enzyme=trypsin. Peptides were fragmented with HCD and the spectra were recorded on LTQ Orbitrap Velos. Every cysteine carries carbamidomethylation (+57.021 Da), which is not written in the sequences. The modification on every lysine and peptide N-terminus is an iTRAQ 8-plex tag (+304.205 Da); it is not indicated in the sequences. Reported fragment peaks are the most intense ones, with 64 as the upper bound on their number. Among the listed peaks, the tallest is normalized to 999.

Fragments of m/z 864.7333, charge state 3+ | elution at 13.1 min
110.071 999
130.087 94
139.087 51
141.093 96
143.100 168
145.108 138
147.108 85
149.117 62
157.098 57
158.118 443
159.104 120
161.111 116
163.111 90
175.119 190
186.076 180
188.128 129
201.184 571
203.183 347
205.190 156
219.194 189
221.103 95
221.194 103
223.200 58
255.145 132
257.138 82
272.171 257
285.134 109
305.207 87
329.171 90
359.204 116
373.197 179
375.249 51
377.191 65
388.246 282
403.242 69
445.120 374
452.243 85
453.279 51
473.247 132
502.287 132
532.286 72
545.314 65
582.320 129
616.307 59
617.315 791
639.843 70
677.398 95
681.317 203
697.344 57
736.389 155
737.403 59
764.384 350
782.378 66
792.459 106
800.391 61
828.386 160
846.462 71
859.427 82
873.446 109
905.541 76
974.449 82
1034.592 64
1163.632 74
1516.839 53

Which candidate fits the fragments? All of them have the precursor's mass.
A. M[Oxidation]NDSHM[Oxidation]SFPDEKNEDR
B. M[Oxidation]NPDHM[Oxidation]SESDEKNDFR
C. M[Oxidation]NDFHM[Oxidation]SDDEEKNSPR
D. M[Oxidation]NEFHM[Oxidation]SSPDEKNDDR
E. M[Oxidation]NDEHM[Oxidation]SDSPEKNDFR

C; M[Oxidation]NDFHM[Oxidation]SDDEEKNSPR.

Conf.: confident
Labelled peaks: y1 = 175.119, y2 = 272.171, y3 = 359.204, y4 = 473.247, y5 = 905.541, y5(2+) = 453.279, y6 = 1034.592, y7 = 1163.632, y7(2+) = 582.320, y9(2+) = 697.344, b1 = 452.243, b3 = 681.317, b4 = 828.386, y2-17 = 255.145, b2-64 = 502.287, b3-64 = 617.315, b4-64 = 764.384, a4 = 800.391, Imm-H = 110.071